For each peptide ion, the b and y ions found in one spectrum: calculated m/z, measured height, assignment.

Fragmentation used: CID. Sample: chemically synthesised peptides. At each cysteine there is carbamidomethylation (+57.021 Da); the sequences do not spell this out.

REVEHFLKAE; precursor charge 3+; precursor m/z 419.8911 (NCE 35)
Ion at 326.1641, int. 100 (b5 2+)
Ion at 514.2620, int. 64 (b4)
Ion at 607.3450, int. 51 (y5)
Ion at 460.2766, int. 44 (y4)
Ion at 372.7056, int. 33 (y6 2+)
Ion at 555.8063, int. 29 (b9 2+)
Ion at 399.6983, int. 25 (b6 2+)
Ion at 651.3209, int. 25 (b5)
Ion at 456.2403, int. 22 (b7 2+)
Ion at 385.2194, int. 16 (b3)
Ion at 520.2878, int. 13 (b8 2+)
Ion at 304.1761, int. 11 (y5 2+)
Ion at 347.1925, int. 11 (y3)
Ion at 148.0604, int. 7 (y1)
Ion at 219.0975, int. 7 (y2)
Ion at 911.4734, int. 5 (b7)
Ion at 286.1510, int. 4 (b2)
Ion at 486.7611, int. 4 (y8 2+)
Ion at 744.4039, int. 2 (y6)
Ion at 798.3893, int. 2 (b6)

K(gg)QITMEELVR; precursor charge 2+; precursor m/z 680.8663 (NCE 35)
Ion at 990.5289, int. 100 (y8)
Ion at 877.4448, int. 96 (y7)
Ion at 484.2878, int. 39 (b3)
Ion at 645.3566, int. 32 (y5)
Ion at 776.3971, int. 26 (y6)
Ion at 516.3140, int. 23 (y4)
Ion at 371.2037, int. 22 (b2)
Ion at 716.3760, int. 15 (b5)
Ion at 845.4186, int. 15 (b6)
Ion at 1186.6136, int. 13 (b9)
Ion at 387.2714, int. 12 (y3)
Ion at 1118.5874, int. 12 (y9)
Ion at 559.7974, int. 11 (y9 2+)
Ion at 585.3355, int. 11 (b4)
Ion at 1087.5452, int. 6 (b8)
Ion at 274.1874, int. 5 (y2)
Ion at 974.4612, int. 5 (b7)
Ion at 388.7022, int. 3 (y6 2+)
Ion at 487.7342, int. 3 (b7 2+)
Ion at 358.6916, int. 2 (b5 2+)
Ion at 439.2260, int. 2 (y7 2+)
Ion at 495.7681, int. 2 (y8 2+)
Ion at 593.8105, int. 2 (b9 2+)
Ion at 423.2129, int. 1 (b6 2+)
Ion at 544.2762, int. 1 (b8 2+)

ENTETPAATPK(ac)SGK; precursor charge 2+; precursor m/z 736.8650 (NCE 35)
Ion at 898.4993, int. 100 (y9)
Ion at 558.3246, int. 67 (y5)
Ion at 659.3723, int. 44 (y6)
Ion at 915.4054, int. 17 (b9)
Ion at 999.5469, int. 15 (y10)
Ion at 575.2308, int. 13 (b5)
Ion at 814.3577, int. 11 (b8)
Ion at 615.3223, int. 6 (y12 2+)
Ion at 672.2835, int. 6 (b6)
Ion at 730.4094, int. 5 (y7)
Ion at 564.7984, int. 4 (y11 2+)
Ion at 449.7533, int. 3 (y9 2+)
Ion at 500.2771, int. 3 (y10 2+)
Ion at 801.4465, int. 3 (y8)
Ion at 1128.5895, int. 3 (y11)
Ion at 345.1405, int. 2 (b3)
Ion at 461.2718, int. 2 (y4)
Ion at 474.1831, int. 2 (b4)
Ion at 1229.6372, int. 2 (y12)

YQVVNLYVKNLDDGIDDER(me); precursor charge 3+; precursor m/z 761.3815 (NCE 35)
Ion at 996.0076, int. 100 (y17 2+)
Ion at 946.4734, int. 42 (y16 2+)
Ion at 896.9392, int. 23 (y15 2+)
Ion at 948.3905, int. 17 (y8)
Ion at 292.1292, int. 15 (b2)
Ion at 548.2311, int. 11 (y4)
Ion at 652.3099, int. 11 (y11 2+)
Ion at 718.3366, int. 11 (y6)
Ion at 725.3904, int. 11 (b12 2+)
Ion at 833.3635, int. 11 (y7)
Ion at 782.9039, int. 10 (b13 2+)
Ion at 391.1976, int. 8 (b3)
Ion at 667.8770, int. 8 (b11 2+)
Ion at 318.1772, int. 6 (y2)
Ion at 839.9178, int. 6 (y14 2+)
Ion at 982.9836, int. 6 (b17 2+)
Ion at 701.8441, int. 5 (y12 2+)
Ion at 717.3930, int. 5 (b6)
Ion at 867.9567, int. 5 (b15 2+)
Ion at 979.5247, int. 5 (b8)
Ion at 611.3350, int. 4 (b10 2+)
Ion at 490.2660, int. 3 (b4)
Ion at 811.4147, int. 3 (b14 2+)
Ion at 1175.5175, int. 3 (y10)
Ion at 274.6192, int. 2 (y4 2+)
Ion at 433.2041, int. 2 (y3)
Ion at 604.3090, int. 2 (b5)
Ion at 661.3151, int. 2 (y5)
Ion at 880.4564, int. 2 (b7)
Ion at 925.4702, int. 2 (b16 2+)
Ion at 1060.0370, int. 2 (y18 2+)
Ion at 1061.4746, int. 2 (y9)
Ion at 588.2624, int. 1 (y10 2+)
Ion at 1107.6198, int. 1 (b9)